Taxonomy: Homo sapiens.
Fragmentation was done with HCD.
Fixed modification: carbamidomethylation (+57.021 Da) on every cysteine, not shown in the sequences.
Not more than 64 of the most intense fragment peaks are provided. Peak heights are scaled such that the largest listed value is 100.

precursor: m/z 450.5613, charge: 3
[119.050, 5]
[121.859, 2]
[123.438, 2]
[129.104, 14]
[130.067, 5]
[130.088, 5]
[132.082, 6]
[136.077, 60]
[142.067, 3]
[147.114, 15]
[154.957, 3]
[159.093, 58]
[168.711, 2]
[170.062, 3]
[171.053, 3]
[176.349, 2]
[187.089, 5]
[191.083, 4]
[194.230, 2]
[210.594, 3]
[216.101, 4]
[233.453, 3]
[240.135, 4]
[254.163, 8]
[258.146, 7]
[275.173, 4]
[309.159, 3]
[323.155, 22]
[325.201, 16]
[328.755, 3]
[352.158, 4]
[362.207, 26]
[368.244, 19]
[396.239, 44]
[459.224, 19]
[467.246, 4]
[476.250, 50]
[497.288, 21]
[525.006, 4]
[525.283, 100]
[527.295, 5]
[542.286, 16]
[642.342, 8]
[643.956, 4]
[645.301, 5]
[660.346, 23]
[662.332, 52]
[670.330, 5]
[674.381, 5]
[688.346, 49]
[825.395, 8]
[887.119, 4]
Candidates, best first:
- RPAAEYWNSQK 99%
Modifications: none; Calculated monoisotopic mass: 1348.6524 Da; Mass error: +7.2 ppm; Matched intensity: 82%; Bond coverage: 9 of 10; From protein: HLA class II histocompatibility antigen, DP beta 1 chain (HLA-DPB1, P04440); Position in protein: 82-92; Species: Homo sapiens; Residues the ladder does not order: R1-P2
Assignments:
129.104 → y1-H2O
130.088 → y1-NH3
136.077 → immonium Y
147.114 → y1
159.093 → immonium W
216.101 → int. SQ
240.135 → int. PAA
254.163 → b2
258.146 → y2-NH3
275.173 → y2
323.155 → y5-NH3++
325.201 → b3
362.207 → y3
368.244 → a4
396.239 → b4
459.224 → y4-NH3
476.250 → y4
497.288 → a5
525.283 → b5
645.301 → y5-NH3
662.332 → y5
670.330 → b6-H2O
688.346 → b6
825.395 → y6